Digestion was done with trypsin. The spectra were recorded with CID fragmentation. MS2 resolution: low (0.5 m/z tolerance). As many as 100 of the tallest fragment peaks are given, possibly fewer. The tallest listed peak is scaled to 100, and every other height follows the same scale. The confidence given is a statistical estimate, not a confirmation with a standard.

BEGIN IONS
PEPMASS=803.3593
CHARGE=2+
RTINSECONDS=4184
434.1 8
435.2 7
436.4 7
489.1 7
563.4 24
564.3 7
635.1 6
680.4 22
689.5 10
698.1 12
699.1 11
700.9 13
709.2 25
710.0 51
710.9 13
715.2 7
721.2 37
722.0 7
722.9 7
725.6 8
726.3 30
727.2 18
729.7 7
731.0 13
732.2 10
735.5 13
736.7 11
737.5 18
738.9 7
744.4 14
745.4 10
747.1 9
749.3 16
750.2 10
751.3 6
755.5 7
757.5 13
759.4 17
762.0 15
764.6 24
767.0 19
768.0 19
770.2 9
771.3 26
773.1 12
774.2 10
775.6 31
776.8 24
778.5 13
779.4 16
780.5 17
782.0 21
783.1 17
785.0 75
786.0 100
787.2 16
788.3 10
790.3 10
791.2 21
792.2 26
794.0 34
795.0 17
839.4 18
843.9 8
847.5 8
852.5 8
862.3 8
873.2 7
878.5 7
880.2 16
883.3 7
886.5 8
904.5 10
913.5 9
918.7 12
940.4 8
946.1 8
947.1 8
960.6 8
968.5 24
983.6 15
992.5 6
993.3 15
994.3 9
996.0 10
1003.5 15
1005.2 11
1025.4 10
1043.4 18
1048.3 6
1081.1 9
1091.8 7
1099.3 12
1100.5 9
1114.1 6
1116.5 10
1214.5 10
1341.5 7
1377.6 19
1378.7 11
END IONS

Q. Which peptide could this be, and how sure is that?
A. EVYDMELYEWTK
Chance of being right: 99%

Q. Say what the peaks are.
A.
* 434.1 = y3
* 563.4 = y4
* 726.3 = y5
* 839.4 = y6
* 968.5 = y7
* 1099.3 = y8
* 1214.5 = y9
* 1377.6 = y10
* 689.5 = y10(2+)
* 738.9 = y11(2+)
* 880.2 = b7
* 1043.4 = b8
* 489.1 = b4-18
* 749.3 = b6-18
* 862.3 = b7-18
* 1025.4 = b8-18
* 794.0 = precursor-18(2+)
* 564.3 = y4 13C
* 727.2 = y5 13C
* 750.2 = b6-18 13C
* 1100.5 = y8 13C
* 1378.7 = y10 13C